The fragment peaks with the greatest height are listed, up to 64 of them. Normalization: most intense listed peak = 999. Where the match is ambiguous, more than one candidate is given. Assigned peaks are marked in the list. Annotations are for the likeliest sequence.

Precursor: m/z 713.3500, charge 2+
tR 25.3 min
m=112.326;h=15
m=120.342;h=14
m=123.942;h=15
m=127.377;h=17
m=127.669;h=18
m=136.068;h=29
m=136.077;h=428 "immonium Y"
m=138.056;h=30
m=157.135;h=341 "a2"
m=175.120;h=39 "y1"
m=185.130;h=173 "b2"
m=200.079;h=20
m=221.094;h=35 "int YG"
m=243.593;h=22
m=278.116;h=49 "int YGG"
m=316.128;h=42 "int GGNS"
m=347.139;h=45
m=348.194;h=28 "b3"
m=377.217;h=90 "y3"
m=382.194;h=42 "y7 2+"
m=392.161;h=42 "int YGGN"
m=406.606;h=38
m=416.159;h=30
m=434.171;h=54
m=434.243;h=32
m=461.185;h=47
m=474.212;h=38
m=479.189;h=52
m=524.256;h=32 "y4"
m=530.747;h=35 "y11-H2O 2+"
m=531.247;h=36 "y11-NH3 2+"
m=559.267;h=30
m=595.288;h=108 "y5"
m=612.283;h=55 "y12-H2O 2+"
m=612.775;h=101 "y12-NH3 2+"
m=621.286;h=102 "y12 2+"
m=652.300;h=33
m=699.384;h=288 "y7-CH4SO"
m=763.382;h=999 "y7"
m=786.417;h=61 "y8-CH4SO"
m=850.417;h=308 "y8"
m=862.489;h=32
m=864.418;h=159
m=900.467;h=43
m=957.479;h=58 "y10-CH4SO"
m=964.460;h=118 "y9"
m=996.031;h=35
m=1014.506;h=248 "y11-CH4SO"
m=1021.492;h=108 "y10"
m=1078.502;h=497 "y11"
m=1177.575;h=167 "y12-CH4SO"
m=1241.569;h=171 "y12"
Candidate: AIYGGNSPAAM(ox)TTR
Est. probability: 0.99
Chemical formula: C59H96N18O21S
Precursor mass error: +9.6 ppm
Cleavages seen: 10 of 13
Protein match: Amine oxidase [copper-containing] 3 (AOC3, Q16853)
Location: 370-383
Neutral mass: 1424.685 Da
Order taken from the database: A1-I2, P8-A9

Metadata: The analysed material came from Homo sapiens. Dissociation method: HCD.